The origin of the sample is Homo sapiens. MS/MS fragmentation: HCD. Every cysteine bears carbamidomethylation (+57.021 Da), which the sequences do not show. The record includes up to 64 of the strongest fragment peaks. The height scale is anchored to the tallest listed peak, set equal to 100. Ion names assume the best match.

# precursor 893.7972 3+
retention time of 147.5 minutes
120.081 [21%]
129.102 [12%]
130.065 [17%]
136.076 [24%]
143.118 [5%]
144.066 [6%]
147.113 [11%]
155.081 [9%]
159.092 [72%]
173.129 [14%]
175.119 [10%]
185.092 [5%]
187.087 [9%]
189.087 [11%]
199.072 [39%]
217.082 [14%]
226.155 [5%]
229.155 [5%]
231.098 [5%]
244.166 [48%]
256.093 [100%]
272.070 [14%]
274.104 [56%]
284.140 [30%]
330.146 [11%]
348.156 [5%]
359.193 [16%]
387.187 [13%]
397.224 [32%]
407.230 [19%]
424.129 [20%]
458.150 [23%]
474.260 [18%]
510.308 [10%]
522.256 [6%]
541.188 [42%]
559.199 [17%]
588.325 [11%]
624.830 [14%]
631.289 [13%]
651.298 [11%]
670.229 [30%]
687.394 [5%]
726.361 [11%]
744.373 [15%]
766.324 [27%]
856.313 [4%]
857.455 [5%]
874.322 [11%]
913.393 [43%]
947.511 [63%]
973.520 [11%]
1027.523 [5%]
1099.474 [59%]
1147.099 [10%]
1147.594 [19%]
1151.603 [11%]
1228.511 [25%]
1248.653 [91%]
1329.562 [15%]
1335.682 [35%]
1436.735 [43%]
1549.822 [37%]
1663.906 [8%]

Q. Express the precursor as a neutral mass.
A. 2678.370 Da, obtained as 3 × (m/z − 1.00728).

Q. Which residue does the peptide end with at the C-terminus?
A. Residue: arginine (R).

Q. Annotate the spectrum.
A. 175.119 y1, 588.325 y4, 687.394 y5, 947.511 y7, 474.260 y7^2+, 1151.603 y9, 1248.653 y10, 624.830 y10^2+, 1335.682 y11, 1436.735 y12, 1549.822 y13, 973.520 y16^2+, 1147.099 y19^2+, 217.082 b2, 274.104 b3, 387.187 b4, 199.072 b2-H2O, 256.093 b3-H2O, 189.087 a2, 359.193 a4, 155.081 internal PG, 185.092 internal PS, 284.140 internal PW, 330.146 internal PSY-H2O, 348.156 internal PSY, 397.224 internal PWI, 510.308 internal PWIL, 631.289 internal PSYPW, 744.373 internal PSYPWI, 120.081 imm(F), 136.076 imm(Y), 159.092 imm(W), 1147.594 y19^2+ isotope

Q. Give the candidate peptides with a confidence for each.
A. DTGLPSYPWILTSPGFPYVYHIR
Reliability: high

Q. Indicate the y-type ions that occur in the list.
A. y1, y4, y5, y7, y9, y10, y11, y12, y13, y16 and y19.

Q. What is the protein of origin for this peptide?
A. Proline-rich protein 27 (PRR27, Q6MZM9), residues 69 to 91.